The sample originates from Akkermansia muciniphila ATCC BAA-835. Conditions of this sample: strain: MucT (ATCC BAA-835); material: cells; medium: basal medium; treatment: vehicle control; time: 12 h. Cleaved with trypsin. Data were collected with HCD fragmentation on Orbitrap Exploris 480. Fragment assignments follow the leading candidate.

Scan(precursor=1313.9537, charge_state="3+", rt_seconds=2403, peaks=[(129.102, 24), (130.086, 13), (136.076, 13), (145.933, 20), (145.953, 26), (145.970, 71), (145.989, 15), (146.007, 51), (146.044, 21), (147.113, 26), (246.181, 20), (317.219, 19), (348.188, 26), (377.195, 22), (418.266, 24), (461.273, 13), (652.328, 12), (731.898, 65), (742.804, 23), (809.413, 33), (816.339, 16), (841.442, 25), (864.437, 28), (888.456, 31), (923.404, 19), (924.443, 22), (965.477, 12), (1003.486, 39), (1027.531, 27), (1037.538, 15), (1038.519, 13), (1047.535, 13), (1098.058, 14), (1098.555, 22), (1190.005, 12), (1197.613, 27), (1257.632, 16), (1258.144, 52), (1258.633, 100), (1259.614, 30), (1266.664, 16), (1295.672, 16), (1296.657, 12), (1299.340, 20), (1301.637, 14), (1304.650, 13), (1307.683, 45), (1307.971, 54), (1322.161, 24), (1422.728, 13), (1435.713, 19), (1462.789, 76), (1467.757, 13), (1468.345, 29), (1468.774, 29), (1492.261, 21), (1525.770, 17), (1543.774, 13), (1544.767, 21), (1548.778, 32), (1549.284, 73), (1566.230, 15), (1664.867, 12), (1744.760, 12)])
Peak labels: 147.11 y1; 348.19 y4; 461.27 y5; 809.41 y8; 924.44 y9; 1037.54 y10; 1266.66 y12; 1462.79 y14; 731.90 y14^2; 1664.87 y16; 1047.54 y21^2; 1098.06 y22^2; 1190.01 b22^2; 1566.23 b29^2; 129.10 y1-H2O; 130.09 y1-NH3; 888.46 y17-H2O^2; 1038.52 y21-H2O^2; 136.08 imm Y; 1098.56 y22^2 isotope
Matches:
* TM[+15.9949]N[-17.0265]RFTITCADECFLTGTAAECVPVTKLDGYQLGSGK, probability 30%
Precursor neutral mass: 3938.839 Da